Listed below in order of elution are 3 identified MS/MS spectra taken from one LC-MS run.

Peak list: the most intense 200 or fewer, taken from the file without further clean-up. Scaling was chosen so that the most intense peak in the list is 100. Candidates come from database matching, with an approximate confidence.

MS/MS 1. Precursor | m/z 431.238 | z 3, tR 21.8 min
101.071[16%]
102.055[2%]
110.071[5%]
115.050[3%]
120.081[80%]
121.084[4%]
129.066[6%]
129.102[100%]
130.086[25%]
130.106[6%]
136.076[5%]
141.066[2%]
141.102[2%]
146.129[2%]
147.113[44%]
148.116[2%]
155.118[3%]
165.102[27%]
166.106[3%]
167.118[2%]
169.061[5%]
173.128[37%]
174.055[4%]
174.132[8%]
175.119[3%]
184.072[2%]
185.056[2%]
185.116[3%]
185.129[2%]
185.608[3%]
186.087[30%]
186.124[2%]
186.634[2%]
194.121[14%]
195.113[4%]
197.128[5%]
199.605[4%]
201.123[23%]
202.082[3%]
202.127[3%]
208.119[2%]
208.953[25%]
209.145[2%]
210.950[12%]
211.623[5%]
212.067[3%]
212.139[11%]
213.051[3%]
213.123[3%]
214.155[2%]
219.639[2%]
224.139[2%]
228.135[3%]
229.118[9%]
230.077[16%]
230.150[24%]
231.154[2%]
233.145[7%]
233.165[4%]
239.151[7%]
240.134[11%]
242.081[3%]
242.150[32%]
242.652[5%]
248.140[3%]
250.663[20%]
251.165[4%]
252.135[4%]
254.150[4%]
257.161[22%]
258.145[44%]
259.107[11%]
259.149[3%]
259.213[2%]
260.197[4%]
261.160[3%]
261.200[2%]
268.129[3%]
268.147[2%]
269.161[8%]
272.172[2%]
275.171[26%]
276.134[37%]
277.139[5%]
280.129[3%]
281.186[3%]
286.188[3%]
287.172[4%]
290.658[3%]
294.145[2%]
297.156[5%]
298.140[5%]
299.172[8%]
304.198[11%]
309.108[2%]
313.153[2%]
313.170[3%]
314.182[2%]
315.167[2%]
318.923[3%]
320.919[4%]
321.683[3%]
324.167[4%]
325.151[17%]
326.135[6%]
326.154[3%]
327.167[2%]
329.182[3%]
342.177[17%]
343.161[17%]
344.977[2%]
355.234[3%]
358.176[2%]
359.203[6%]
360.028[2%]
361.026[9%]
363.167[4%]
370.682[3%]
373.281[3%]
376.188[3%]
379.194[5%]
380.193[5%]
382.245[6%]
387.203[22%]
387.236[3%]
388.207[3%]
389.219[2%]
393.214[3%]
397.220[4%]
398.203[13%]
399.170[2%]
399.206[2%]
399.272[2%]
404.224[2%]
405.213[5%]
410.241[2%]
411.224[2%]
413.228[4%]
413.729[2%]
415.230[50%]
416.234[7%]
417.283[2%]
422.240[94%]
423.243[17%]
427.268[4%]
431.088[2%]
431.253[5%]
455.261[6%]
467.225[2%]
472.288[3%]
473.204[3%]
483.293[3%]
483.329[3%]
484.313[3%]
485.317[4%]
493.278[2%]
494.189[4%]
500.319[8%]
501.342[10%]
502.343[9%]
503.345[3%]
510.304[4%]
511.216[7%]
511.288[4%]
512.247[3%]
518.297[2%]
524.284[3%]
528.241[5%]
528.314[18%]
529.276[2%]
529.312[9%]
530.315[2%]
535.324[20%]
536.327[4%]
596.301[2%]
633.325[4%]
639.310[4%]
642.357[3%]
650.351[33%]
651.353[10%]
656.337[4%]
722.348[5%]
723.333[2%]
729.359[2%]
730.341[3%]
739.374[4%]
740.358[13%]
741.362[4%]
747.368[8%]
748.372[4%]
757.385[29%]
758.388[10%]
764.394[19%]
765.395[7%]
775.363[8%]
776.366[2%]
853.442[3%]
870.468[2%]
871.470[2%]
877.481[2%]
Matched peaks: 101.07: Q immonium, 120.08: F immonium, 121.08: F immonium M+1, 129.10: y1-H2O, 130.09: y1-NH3, 130.11: y1-H2O M+1, 147.11: y1, 148.12: y1 M+1, 186.09: GQ internal, 186.12: KG internal, 199.61: b4-NH3++, 201.12: DI-CO internal, 202.08: ND-CO internal, 202.13: DI-CO internal M+1, 208.12: b4++, 211.62: y3++, 212.14: b2-H2O, 213.12: b2-NH3, 214.16: QI-CO internal, 228.14: IN internal, 229.12: DI internal, 230.08: ND internal, 230.15: b2, 231.15: b2 M+1, 233.17: IF-CO internal, 242.15: QI internal, 248.14: FQ-CO internal, 257.16: y2-H2O, 258.15: y2-NH3, 259.15: y2-NH3 M+1, 261.16: IF internal, 269.16: b3-H2O, 275.17: y2, 276.13: FQ internal, 277.14: FQ internal M+1, 287.17: b3, 299.17: GQI internal, 313.17: b6-NH3++, 314.18: KGQ internal, 321.68: b6++, 343.16: IND internal, 370.68: b7-NH3++, 376.19: DIF internal, 379.19: b7++, 387.24: a4, 389.22: IFQ internal, 397.22: b4-H2O, 398.20: b4-NH3, 399.21: b4-NH3 M+1, 405.21: y3-NH3, 415.23: b4, 416.23: b4 M+1, 422.24: y3, 423.24: y3 M+1, 427.27: KGQI internal, 500.32: a5, 510.30: b5-H2O, 511.29: b5-NH3, 518.30: y4-NH3, 528.31: b5, 535.32: y4, 536.33: y4 M+1, 633.33: y5-NH3, 642.36: b6, 650.35: y5, 651.35: y5 M+1, 739.37: b7-H2O, 740.36: b7-NH3, 741.36: b7-NH3 M+1, 747.37: y6-NH3, 748.37: y6-NH3 M+1, 757.39: b7, 758.39: b7 M+1, 764.39: y6, 765.40: y6 M+1, 853.44: b8-NH3, 870.47: b8, 871.47: b8 M+1, 877.48: y7
Peptide candidates: {"TKGQINDIFQK": 0.99}
Modified residues: none; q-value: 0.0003; Observed mass: 1290.692 Da

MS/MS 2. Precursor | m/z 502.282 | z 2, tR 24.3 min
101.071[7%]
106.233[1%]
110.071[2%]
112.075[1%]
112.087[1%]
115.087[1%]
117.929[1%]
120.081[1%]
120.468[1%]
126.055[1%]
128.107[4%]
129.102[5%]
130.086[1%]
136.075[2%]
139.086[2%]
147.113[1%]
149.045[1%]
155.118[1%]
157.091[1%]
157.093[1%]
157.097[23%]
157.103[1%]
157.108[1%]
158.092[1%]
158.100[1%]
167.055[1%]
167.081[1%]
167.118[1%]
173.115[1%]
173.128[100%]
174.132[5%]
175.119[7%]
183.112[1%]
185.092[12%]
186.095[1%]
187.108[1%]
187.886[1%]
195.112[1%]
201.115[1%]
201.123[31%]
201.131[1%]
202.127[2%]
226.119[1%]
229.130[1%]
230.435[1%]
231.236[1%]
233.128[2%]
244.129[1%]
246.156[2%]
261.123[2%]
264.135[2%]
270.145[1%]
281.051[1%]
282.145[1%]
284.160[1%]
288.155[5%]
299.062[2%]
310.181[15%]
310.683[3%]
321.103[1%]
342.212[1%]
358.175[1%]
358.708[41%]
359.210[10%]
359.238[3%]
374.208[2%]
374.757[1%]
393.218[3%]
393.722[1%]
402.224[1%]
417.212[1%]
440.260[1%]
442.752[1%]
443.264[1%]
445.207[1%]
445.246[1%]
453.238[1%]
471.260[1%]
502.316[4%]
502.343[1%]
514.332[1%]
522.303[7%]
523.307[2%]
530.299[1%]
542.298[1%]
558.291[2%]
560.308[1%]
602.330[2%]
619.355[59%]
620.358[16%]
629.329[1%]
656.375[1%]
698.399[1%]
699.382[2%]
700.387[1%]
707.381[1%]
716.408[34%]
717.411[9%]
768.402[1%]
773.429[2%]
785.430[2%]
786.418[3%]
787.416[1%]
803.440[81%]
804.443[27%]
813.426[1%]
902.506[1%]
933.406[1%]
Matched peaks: 112.09: R-NH3 immonium, 136.08: Y immonium, 157.10: SP-CO internal, 157.11: y1-H2O, 158.09: y1-NH3, 167.08: SP-H2O internal, 167.12: PP-CO internal, 173.13: a2, 174.13: a2 M+1, 175.12: y1, 183.11: b2-H2O, 185.09: SP internal, 186.10: SP internal M+1, 187.11: VS internal, 195.11: PP internal, 201.12: b2, 202.13: b2 M+1, 229.13: y2-NH3, 233.13: PY-CO internal, 246.16: y2, 261.12: PY internal, 264.14: SPP-H2O internal, 270.15: b3-H2O, 282.15: SPP internal, 284.16: VSP internal, 288.16: b3, 310.18: y5++, 310.68: y5++ M+1, 342.21: y3-NH3, 358.18: PPY internal, 358.71: y6++, 359.21: y6++ M+1, 359.24: y3, 374.21: PYI internal, 393.22: y7-H2O++, 393.72: y7-H2O++ M+1, 402.22: y7++, 442.75: y8-H2O++, 445.21: SPPY internal, 445.25: PYIA internal, 471.26: PPYI internal, 522.30: y4, 523.31: y4 M+1, 542.30: PPYIA internal, 602.33: y5-NH3, 619.36: y5, 620.36: y5 M+1, 699.38: y6-NH3, 700.39: y6-NH3 M+1, 716.41: y6, 717.41: y6 M+1, 785.43: y7-H2O, 786.42: y7-NH3, 787.42: y7-NH3 M+1, 803.44: y7, 804.44: y7 M+1, 902.51: y8
Peptide candidates: {"TVSPPYIAR": 0.99}
Modified residues: none; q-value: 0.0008; Observed mass: 1002.549 Da

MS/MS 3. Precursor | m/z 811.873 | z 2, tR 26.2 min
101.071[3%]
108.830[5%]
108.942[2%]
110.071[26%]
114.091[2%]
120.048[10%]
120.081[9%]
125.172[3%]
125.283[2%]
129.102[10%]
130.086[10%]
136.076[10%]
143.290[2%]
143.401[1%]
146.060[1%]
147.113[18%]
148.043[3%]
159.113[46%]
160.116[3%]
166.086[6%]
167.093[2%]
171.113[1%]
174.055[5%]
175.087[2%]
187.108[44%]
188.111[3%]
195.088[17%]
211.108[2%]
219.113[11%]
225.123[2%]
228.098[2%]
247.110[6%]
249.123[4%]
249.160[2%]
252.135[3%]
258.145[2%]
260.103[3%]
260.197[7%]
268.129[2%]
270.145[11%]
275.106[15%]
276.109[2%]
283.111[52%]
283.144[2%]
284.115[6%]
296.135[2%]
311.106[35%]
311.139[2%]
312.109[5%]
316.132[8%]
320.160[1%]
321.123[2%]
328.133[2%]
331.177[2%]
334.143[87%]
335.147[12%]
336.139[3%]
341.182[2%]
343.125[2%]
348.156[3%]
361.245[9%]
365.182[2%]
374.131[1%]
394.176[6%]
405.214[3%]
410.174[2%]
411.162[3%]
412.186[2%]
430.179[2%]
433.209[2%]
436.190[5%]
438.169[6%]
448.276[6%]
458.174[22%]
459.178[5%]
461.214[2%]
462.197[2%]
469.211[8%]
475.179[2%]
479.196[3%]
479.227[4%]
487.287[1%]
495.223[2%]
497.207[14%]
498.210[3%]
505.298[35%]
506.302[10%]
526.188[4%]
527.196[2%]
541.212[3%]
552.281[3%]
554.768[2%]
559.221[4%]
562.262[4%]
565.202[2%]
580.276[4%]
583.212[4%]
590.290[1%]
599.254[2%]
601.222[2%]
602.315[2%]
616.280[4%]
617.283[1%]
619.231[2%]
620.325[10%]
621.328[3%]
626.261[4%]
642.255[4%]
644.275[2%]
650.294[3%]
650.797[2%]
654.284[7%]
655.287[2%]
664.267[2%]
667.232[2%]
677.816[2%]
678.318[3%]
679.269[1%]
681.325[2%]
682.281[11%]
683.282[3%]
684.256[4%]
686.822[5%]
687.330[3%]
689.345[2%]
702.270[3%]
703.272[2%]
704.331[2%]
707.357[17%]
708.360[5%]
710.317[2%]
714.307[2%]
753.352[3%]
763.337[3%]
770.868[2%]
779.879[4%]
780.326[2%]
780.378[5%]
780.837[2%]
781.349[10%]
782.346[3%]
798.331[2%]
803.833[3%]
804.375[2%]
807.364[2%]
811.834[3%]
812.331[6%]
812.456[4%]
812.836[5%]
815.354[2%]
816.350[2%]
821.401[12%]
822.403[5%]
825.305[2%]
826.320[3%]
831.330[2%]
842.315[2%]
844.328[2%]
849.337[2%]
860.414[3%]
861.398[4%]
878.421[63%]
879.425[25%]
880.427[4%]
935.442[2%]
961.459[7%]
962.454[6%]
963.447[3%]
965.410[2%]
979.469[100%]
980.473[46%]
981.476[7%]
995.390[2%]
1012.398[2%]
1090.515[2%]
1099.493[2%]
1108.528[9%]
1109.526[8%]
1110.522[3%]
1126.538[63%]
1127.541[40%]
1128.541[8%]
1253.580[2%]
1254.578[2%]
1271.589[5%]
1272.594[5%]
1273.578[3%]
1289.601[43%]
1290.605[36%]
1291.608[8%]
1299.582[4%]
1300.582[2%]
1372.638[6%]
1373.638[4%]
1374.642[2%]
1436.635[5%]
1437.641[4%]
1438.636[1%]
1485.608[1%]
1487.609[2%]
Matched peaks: 120.08: F immonium, 129.10: y1-H2O, 130.09: y1-NH3, 136.08: Y immonium, 147.11: y1, 159.11: a2, 160.12: a2 M+1, 187.11: b2, 188.11: b2 M+1, 247.11: VM[+15.9949] internal, 249.12: FT internal, 260.20: y2, 270.15: b3-CH4SO, 283.11: M[+15.9949]Y-CO internal, 283.14: YF-CO internal, 284.12: M[+15.9949]Y-CO internal M+1, 311.11: M[+15.9949]Y internal, 311.14: YF internal, 312.11: M[+15.9949]Y internal M+1, 316.13: b3-H2O, 334.14: b3, 335.15: b3 M+1, 361.25: y3, 374.13: GNSD internal, 394.18: YFT-H2O internal, 410.17: VM[+15.9949]Y internal, 412.19: YFT internal, 433.21: b4-CH4SO, 448.28: y4, 458.17: M[+15.9949]YF internal, 459.18: M[+15.9949]YF internal M+1, 469.21: a4, 479.20: b4-H2O, 487.29: y5-H2O, 497.21: b4, 498.21: b4 M+1, 505.30: y5, 506.30: y5 M+1, 554.77: y11-H2O++, 559.22: M[+15.9949]YFT internal, 580.28: b5-CH4SO, 602.32: y6-H2O, 616.28: a5, 617.28: a5 M+1, 620.33: y6, 621.33: y6 M+1, 626.26: b5-H2O, 644.28: b5, 681.33: b6-CH4SO, 689.35: y7-H2O, 707.36: y7, 708.36: y7 M+1, 804.38: y8-NH3, 821.40: y8, 822.40: y8 M+1, 860.41: y9-H2O, 861.40: y9-NH3, 878.42: y9, 879.43: y9 M+1, 880.43: y9 M+2, 961.46: y10-H2O, 979.47: y10, 980.47: y10 M+1, 981.48: y10 M+2, 1108.53: y11-H2O, 1109.53: y11-H2O M+1, 1110.52: y11-H2O M+2, 1126.54: y11, 1127.54: y11 M+1, 1128.54: y11 M+2, 1271.59: y12-H2O, 1272.59: y12-H2O M+1, 1289.60: y12, 1290.61: y12 M+1, 1291.61: y12 M+2, 1372.64: y13-CH4SO, 1373.64: y13-CH4SO M+1, 1374.64: y13-CH4SO M+2, 1436.64: y13, 1437.64: y13 M+1, 1438.64: y13 M+2
Peptide candidates: {"SVM[+15.9949]YFTGNSDGSTIK": 0.99}
Modified residues: oxidation on M3; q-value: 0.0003; Observed mass: 1621.731 Da

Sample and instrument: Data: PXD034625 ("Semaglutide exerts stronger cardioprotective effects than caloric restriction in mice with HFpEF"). Organism: Mus musculus. Sample details: material: blood plasma. Digest: trypsin. The data were collected using HCD fragmentation.